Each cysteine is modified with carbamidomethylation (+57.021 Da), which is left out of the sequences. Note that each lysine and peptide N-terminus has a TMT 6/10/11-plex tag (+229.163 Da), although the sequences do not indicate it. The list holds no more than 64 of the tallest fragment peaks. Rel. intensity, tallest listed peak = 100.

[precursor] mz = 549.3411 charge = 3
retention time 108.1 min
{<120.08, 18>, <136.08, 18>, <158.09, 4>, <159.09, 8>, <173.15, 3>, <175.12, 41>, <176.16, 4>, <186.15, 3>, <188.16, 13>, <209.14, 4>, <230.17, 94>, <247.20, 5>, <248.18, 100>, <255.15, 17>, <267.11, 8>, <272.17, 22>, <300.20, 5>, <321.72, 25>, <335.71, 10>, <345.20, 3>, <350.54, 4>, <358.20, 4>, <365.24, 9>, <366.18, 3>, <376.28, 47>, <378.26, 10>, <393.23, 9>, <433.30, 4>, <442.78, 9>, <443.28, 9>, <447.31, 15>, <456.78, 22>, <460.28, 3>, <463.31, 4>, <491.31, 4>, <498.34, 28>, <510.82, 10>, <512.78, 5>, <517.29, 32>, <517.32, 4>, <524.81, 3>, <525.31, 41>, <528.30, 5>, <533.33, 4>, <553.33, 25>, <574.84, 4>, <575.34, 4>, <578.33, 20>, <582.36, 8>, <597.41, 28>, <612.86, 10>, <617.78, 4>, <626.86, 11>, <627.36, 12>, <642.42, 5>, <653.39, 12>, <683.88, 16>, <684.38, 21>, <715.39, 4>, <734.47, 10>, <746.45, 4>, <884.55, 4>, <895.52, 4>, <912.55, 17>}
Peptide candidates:
  RVNAIEHVIIPR [confident]
PTMs: only the fixed ones | Molecular formula: C71[13C]4H129N22[15N]O18 | Calculated monoisotopic mass: 1644.9990 Da | Matched intensity: 41% | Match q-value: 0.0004 | Source protein: V-type proton ATPase subunit D (ATP6V1D, Q9Y5K8) | Protein positions: 168-179 | Taxon: Homo sapiens | Measured neutral mass: 1645.001 Da
Assigned peaks: {"175.12": "y1 +R", "272.17": "y2 +P", "498.34": "y4 +II", "597.41": "y5 +V", "734.47": "y6 +H", "300.20": "b3^2+ +RVN", "335.71": "b4^2+ +A", "912.55": "b6 +IE", "456.78": "b6^2+", "525.31": "b7^2+ +H", "574.84": "b8^2+ +V", "158.09": "y1-NH3", "255.15": "y2-NH3", "582.36": "b3-NH3", "653.39": "b4-NH3", "895.52": "b6-NH3", "884.55": "a6", "366.18": "EHV internal", "230.17": "cleaved tag", "575.34": "b8^2+ M+1"}

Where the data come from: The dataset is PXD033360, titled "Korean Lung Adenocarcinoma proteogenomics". Source organism: Homo sapiens. Conditions of this sample: material: lung tissue; clinical group: never-smoker lung adenocarcinoma without EGFR or ALK alteration; extract: tryptic peptides, high-pH reversed-phase fraction, global proteome; fraction: 4. Proteolytic enzyme: trypsin. Peptides were fragmented with HCD and the spectra were recorded on Q Exactive.